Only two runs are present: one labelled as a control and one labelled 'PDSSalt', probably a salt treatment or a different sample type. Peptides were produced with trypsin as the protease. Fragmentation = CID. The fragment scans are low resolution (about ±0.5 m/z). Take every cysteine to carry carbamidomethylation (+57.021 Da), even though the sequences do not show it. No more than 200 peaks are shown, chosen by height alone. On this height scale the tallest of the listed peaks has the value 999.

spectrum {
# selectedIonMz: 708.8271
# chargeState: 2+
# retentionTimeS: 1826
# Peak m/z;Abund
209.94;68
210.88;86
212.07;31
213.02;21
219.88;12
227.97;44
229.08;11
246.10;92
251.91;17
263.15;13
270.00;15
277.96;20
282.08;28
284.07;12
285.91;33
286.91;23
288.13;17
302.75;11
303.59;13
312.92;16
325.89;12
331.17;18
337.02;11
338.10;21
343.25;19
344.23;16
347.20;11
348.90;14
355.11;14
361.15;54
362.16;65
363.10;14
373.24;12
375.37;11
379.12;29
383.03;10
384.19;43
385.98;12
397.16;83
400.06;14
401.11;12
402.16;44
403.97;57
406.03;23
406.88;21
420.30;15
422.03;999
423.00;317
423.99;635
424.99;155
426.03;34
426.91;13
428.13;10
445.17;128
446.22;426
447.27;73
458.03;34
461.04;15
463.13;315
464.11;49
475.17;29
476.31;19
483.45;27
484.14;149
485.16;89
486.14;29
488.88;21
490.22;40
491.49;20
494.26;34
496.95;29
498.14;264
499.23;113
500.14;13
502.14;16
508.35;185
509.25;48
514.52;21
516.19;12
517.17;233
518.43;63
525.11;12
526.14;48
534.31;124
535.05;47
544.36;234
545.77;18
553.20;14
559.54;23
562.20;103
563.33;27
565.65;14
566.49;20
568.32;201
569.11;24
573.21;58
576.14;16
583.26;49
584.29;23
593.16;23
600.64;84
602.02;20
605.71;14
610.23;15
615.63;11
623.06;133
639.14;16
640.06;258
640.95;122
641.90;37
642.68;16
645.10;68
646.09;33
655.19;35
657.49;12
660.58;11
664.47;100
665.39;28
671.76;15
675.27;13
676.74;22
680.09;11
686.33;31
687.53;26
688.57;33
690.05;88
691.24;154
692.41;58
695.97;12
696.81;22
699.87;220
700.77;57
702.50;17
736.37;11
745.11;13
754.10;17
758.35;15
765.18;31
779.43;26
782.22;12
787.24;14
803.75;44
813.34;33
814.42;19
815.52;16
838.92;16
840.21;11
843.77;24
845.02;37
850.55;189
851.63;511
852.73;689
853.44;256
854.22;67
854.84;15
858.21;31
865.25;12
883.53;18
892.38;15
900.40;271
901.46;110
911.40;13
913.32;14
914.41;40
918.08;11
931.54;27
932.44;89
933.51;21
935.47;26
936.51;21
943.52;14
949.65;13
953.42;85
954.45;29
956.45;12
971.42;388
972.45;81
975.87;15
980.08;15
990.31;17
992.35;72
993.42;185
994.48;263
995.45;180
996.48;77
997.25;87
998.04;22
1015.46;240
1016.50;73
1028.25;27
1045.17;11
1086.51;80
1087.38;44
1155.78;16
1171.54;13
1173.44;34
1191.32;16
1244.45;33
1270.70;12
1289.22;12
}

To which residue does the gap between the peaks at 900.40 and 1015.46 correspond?
Measured gap 115.06 versus residue mass 115.03: a match to aspartate (D).

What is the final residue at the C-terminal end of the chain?
The residue is lysine (K).

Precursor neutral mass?
In daltons, 1415.640, from (m/z − 1.00728) × 2.

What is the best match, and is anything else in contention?
ATASADPEDIPSDK [0.99]

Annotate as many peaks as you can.
y4 (446.22), y8 (900.40), y9 (1015.46), y9++ (508.35), y10 (1086.51), y11 (1173.44), y12++ (623.06), b5 (402.16), b6 (517.17), b10 (971.42), y13-H2O++ (664.47), b5-H2O (384.19), b10-H2O (953.42), precursor-H2O++ (699.87), y4 13C (447.27), y8 13C (901.46), b10-H2O 13C (954.45), b10 13C (972.45), y9 13C (1016.50), y10 13C (1087.38)

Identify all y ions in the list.
y4, y8, y9, y10, y11 and y12.

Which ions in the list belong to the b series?
b5, b6 and b10.

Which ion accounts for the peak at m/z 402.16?
Ion b5 is the peak at m/z 402.16: the first 5 residues (ATASA), charge 1+.

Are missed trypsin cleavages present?
No, none.